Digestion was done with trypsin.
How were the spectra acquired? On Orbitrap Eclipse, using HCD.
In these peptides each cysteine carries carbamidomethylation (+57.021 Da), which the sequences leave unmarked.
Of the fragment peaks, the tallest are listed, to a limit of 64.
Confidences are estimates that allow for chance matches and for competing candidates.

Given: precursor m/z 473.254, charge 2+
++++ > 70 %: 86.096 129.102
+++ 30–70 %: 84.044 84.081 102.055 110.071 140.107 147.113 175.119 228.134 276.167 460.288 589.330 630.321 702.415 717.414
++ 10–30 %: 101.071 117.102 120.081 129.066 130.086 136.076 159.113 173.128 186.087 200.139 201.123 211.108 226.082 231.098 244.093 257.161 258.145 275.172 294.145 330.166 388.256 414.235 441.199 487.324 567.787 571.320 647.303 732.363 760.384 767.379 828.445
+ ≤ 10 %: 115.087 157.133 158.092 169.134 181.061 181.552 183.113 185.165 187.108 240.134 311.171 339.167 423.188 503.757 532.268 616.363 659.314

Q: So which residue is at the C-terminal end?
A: Arginine, i.e. R.

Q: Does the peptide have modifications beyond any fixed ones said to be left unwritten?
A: Yes, the peptide carries propionylation on K5.

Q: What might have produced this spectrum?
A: {"ENLEK[Propionyl]TR": "90%"}

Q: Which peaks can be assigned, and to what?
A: 86.10 -> immonium L/I, 460.29 -> y3, 589.33 -> y4, 175.12 -> y1, 702.42 -> y5, 84.04 -> immonium E-H2O, 102.06 -> a1, 276.17 -> y2, 226.08 -> b2-H2O, 571.32 -> y4-H2O, 244.09 -> b2, 339.17 -> b3-H2O, 158.09 -> y1-NH3